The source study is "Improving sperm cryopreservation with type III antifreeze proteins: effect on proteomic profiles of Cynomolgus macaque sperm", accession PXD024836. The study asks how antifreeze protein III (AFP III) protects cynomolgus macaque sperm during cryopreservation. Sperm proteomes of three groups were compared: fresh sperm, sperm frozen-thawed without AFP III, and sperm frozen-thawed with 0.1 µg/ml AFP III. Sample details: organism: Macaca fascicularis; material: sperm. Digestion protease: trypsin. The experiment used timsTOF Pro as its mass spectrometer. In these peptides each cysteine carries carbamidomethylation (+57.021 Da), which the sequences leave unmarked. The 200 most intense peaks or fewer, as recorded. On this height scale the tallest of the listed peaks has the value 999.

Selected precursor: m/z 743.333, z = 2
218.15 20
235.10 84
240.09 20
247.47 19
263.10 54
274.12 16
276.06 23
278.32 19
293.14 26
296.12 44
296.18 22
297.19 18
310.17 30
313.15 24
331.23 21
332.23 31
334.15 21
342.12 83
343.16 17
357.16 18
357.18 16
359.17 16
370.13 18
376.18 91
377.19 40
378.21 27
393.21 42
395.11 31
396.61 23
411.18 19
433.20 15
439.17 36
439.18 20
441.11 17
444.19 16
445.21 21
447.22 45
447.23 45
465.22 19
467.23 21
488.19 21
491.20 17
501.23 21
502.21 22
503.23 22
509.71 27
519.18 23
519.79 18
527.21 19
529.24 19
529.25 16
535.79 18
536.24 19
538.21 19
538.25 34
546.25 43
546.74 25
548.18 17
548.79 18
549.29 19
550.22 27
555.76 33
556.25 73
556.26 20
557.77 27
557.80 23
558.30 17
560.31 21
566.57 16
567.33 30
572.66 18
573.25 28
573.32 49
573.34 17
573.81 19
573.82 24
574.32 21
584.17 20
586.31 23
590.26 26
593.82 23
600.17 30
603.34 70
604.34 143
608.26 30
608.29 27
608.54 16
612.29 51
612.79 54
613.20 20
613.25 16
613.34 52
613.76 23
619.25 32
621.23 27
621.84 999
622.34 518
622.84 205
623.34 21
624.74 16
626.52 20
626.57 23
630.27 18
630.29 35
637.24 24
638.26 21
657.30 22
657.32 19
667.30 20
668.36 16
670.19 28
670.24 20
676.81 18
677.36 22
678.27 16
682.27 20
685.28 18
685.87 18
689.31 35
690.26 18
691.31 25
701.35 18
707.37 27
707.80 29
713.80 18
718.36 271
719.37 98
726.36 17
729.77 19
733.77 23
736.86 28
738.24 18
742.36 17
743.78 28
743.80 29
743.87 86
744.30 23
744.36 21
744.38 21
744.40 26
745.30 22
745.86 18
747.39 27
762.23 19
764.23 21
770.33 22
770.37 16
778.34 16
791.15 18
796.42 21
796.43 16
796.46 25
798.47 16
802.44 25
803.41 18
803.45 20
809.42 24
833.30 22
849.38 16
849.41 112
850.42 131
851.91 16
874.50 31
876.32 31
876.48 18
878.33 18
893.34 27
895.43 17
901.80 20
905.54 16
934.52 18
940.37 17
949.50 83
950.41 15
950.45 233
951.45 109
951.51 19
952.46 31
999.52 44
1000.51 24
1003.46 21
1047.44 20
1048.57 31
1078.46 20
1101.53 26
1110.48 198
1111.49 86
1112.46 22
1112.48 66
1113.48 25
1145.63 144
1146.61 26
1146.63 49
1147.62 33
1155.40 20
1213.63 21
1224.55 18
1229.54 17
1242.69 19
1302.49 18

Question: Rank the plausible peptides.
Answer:
  DFLCTMDGSGALAK | secure

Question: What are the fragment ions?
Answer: 718.36 (y8+) | 950.45 (y10+) | 1110.48 (y11+) | 849.41 (y9+) | 951.45 (y10+ isotope) | 719.37 (y8+ isotope) | 376.18 (b3+) | 1111.49 (y11+ isotope) | 235.10 (a2+) | 603.34 (y7+) | 263.10 (b2+) | 612.79 (y12++ isotope) | 612.29 (y12++) | 377.19 (b3+ isotope) | 619.25 (b5-H2O+) | 546.74 (y11-H2O++) | 586.31 (y7-NH3+) | 331.23 (y3+) | 218.15 (y2+) | 676.81 (y13-H2O++)

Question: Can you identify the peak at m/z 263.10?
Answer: Peak m/z 263.10 -> b2+: the first 2 residues (DF), charge 1+.

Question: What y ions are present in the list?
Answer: y2, y3, y7, y8, y9, y10, y11 and y12.